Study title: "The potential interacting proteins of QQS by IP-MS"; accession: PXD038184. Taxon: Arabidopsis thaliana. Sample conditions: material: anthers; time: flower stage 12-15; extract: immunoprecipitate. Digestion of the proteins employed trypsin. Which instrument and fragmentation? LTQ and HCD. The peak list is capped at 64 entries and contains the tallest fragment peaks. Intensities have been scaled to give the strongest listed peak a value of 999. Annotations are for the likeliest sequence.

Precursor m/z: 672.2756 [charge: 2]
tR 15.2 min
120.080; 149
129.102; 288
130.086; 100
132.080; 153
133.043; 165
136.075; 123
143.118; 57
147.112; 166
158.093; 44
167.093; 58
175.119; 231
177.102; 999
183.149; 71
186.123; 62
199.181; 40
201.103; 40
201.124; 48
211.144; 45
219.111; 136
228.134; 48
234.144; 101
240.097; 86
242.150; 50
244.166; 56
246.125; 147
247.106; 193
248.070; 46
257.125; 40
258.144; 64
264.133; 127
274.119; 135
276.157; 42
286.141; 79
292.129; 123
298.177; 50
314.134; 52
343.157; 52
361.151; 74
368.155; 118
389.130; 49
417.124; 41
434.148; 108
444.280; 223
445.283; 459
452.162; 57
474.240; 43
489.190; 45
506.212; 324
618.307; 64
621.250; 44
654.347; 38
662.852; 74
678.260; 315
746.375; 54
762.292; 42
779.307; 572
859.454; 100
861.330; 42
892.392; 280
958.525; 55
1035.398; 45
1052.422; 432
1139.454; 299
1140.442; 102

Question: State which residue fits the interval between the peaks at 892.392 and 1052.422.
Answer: Gap 160.030: cysteine (C) with carbamidomethylation, residue mass 160.031.

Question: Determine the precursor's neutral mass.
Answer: That works out to 1342.537 Da: (m/z − 1.00728) × 2.

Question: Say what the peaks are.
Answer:
- a1, 177.102
- y7, 779.307
- y9, 1052.422
- y4, 506.212
- y6, 678.260
- y10, 1139.454
- y8, 892.392
- y1, 175.119
- Imm-C(cam), 133.043
- Imm-F, 120.080
- b2-H2O, 274.119
- a2, 264.133
- b2, 292.129
- b3-H2O, 434.148
- int. SC(+57.02)L, 361.151
- b3, 452.162
- int. SC(+57.02), 248.070
- y9-NH3, 1035.398
- y4-NH3, 489.190
- y1-NH3, 158.093

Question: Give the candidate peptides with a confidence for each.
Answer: (+57.02)-FSC(+57.02)LTGDC(+57.02)GNR (85%)

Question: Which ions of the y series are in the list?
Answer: y1, y4, y6, y7, y8, y9 and y10.

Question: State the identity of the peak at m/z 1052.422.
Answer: For m/z 1052.422, the assignment is y9: the last 9 residues (CLTGDCGNR), charge 1+.

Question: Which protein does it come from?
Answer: Pathogenesis-related thaumatin superfamily protein (At2g28790, A0A1P8B068), residues 116 to 126 (not unique: other genes encoding it, 2).